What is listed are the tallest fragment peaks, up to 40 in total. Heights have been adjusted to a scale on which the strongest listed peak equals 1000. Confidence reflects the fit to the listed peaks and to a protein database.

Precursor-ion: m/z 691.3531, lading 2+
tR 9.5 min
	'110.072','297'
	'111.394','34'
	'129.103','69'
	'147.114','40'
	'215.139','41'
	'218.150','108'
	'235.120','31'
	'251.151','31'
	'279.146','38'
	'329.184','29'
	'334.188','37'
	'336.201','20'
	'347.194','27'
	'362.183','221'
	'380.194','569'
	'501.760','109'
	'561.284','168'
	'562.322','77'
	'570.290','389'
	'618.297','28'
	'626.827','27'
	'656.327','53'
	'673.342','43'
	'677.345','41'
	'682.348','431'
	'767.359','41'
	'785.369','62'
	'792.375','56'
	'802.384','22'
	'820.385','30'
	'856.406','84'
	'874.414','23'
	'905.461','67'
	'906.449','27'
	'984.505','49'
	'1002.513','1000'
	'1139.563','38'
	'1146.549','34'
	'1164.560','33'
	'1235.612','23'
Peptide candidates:
  EIHPLDDSKEAK - very high
Elemental formula: C59H96N16O22; Monoisotopic mass: 1380.6885 Da; Bonds covered: 10 of 11; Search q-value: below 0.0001; Protein match: 2,3-bisphosphoglycerate-independent phosphoglycerate mutase (apgM, Q6LXB3); Taxon: Methanococcus maripaludis
Annotated peaks: {"y9": 1002.513, "b3": 380.194, "parent-H2O++": 682.348, "y10++": 570.290, "imm. H": 110.072, "b3-H2O": 362.183, "y10-H2O++": 561.284, "y9++": 501.760, "y2": 218.150, "y5": 562.322, "y1-H2O": 129.103, "y8": 905.461, "y7": 792.375, "int(PLDDSK)": 656.327, "y9-H2O": 984.505, "a2": 215.139, "y6": 677.345, "y1": 147.114, "y10": 1139.563, "b10-H2O": 1146.549, "b10": 1164.560, "int(HP)": 235.120, "int(IH)": 251.151, "b7": 820.385, "y3-H2O": 329.184, "b11++": 618.297, "y11++": 626.827, "y3": 347.194, "b7-H2O": 802.384}

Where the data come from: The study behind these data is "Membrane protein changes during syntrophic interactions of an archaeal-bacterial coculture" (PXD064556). Species in the dataset: Nitratidesulfovibrio vulgaris str. Hildenborough and Methanococcus maripaludis S2. Recorded for this sample: treatment: monoculture; material: whole cells; medium: CCMA medium, anaerobic, 37 °C; time: stationary phase. Digestion enzyme: trypsin. Instrument = Orbitrap Exploris 480; fragmentation = HCD.